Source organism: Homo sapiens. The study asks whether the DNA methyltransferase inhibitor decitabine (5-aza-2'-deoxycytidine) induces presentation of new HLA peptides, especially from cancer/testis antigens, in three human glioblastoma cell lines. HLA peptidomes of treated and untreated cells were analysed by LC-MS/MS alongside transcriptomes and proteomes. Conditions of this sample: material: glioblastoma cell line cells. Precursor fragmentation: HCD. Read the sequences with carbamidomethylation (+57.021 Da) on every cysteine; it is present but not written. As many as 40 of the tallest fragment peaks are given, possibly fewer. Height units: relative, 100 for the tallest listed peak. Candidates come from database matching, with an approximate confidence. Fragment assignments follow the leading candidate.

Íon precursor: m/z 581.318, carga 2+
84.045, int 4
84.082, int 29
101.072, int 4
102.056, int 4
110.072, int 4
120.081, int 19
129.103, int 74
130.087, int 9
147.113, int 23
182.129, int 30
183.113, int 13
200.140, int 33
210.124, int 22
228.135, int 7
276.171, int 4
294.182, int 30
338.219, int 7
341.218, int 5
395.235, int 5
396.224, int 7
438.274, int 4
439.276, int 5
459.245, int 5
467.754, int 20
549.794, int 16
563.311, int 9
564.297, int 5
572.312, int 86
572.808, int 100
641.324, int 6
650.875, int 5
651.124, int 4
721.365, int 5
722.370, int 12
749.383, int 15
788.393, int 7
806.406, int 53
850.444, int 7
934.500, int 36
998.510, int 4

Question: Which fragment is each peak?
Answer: 147.113 is y1 | 294.182 is y2 | 749.383 is y6 | 806.406 is y7 | 934.500 is y8 | 467.754 is y8++ | 228.135 is b2 | 129.103 is y1-H2O | 130.087 is y1-NH3 | 276.171 is y2-H2O | 788.393 is y7-H2O | 459.245 is y8-NH3++ | 210.124 is b2-H2O | 338.219 is b3-H2O | 396.224 is b4-NH3 | 850.444 is b8-H2O | 101.072 is a1 | 200.140 is a2 | 572.312 is p-H2O++ | 572.808 is p-NH3++ | 84.045 is Imm-E-H2O | 84.082 is Imm-K-NH3 | 102.056 is Imm-E | 120.081 is Imm-F

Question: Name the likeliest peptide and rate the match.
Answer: QVKGPTQEFK (confidence 0.99)

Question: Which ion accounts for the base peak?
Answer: The ion observed at m/z 572.808 is p-NH3++. It represents the whole peptide after loss of ammonia.

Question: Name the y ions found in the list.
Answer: y1, y2, y6, y7 and y8.